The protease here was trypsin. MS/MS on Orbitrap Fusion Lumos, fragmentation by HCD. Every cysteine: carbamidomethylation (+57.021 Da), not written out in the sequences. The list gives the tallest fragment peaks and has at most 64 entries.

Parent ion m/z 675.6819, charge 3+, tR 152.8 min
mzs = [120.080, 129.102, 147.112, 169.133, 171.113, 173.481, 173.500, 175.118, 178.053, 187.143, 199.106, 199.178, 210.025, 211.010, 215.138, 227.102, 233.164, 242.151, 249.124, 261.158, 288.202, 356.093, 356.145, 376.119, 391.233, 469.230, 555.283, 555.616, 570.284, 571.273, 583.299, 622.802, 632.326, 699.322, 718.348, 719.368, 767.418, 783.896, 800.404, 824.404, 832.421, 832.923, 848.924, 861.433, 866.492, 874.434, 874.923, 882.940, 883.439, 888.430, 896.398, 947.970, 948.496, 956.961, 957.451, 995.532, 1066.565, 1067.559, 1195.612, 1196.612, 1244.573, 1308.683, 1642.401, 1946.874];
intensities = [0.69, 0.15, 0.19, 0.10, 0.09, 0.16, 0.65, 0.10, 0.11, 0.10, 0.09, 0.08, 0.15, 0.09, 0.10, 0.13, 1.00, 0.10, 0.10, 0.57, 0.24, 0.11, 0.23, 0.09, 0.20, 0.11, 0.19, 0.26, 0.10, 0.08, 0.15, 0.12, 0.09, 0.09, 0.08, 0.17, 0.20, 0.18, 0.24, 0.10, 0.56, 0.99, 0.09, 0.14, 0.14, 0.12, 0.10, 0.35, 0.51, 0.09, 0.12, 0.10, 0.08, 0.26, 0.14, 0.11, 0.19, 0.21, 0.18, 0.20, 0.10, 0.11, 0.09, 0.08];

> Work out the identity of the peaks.
147.11	y1+
391.23	y3+
767.42	y6+
866.49	y7+
995.53	y8+
1066.57	y9+
1195.61	y10+
1308.68	y11+
719.37	y12++
783.90	y13++
832.42	y14++
555.28	y14+++
882.94	y15++
261.16	b2+
129.10	y1-H2O+
874.43	y15-NH3++
947.97	y16-NH3++
570.28	b5-H2O+
699.32	b6-H2O+
233.16	a2+
171.11	internal TP-CO
199.11	internal TP
227.10	internal PE
249.12	internal FT
356.15	internal PEE
469.23	internal PEEL
120.08	imm(F)
555.62	y14+++ isotope
832.92	y14++ isotope
883.44	y15++ isotope
1067.56	y9+ isotope
1196.61	y10+ isotope

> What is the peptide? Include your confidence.
IFTPEELEAEVGRYPFK 99%